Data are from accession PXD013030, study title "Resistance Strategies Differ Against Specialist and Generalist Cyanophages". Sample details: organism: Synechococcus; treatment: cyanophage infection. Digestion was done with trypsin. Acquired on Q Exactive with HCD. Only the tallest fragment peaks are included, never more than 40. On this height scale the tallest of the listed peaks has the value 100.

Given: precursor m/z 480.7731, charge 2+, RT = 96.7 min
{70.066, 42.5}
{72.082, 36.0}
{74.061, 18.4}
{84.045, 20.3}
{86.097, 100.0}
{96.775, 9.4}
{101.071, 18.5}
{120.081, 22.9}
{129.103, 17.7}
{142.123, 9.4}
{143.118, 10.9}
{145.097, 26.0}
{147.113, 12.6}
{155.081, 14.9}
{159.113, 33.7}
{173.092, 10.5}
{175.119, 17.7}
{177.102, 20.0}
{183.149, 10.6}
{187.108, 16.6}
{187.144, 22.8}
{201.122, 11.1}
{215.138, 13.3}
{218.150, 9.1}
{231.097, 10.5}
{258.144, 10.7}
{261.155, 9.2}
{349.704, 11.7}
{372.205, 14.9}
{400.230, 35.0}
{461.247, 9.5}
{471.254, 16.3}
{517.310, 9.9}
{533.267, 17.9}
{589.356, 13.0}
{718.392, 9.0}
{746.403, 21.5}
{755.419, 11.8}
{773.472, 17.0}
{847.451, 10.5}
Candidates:
#1 LTGSDLLNK (prob. 99%)
Mods: none
Elemental formula: C41H73N11O15
Precursor neutral mass: 959.532 Da
Order not fixed by the main ion series: G3-L7
Matched peaks: 74.061 immonium T | 86.097 immonium L/I | 129.103 y1-H2O | 147.113 y1 | 187.144 a2 | 215.138 b2 | 261.155 y2 | 746.403 y7 | 847.451 y8